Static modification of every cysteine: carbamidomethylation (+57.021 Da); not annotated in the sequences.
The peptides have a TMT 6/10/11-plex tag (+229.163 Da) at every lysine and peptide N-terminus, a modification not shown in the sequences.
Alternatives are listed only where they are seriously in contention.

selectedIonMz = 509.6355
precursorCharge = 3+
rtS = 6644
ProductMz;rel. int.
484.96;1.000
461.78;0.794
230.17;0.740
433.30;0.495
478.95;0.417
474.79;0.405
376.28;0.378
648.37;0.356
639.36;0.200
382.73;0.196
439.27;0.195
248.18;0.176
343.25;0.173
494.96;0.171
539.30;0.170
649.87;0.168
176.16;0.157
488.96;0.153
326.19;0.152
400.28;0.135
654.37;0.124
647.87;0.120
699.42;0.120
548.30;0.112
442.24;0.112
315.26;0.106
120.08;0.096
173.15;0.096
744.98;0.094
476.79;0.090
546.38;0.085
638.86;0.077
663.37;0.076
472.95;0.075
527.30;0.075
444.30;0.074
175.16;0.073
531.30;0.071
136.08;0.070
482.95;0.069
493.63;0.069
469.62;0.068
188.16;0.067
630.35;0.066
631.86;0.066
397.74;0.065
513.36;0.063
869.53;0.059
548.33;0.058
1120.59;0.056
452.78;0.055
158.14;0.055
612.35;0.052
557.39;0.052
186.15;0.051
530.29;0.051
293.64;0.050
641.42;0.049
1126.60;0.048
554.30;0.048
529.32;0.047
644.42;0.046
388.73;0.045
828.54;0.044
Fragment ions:
* 376.28 = y1
* 433.30 = y2
* 293.64 = y3 2+
* 442.24 = y6 2+
* 343.25 = b1
* 444.30 = b2
* 557.39 = b3
* 644.42 = b4
* 828.54 = b6
* 315.26 = a1
* 230.17 = cleaved tag
ID: LTLSALLDGK with a calcium ion in place of two protons (+37.947 Da) (unlocalised)
Reliability: 0.45
Alternative assignments: LTLSALIDGK plus a calcium ion in place of two protons (+37.947 Da), site not determined [0.45]
I/L variants: identical fragment masses.
Measured neutral mass: 1525.885 Da

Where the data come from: Sampled organism(s): Mus musculus. Conditions of this sample: material: spinal cord, Triton X-100 insoluble fraction; extract: 0.5% Triton X-100 insoluble fraction. Enzyme used for proteolysis: trypsin. Spectra were acquired on Orbitrap Fusion Lumos.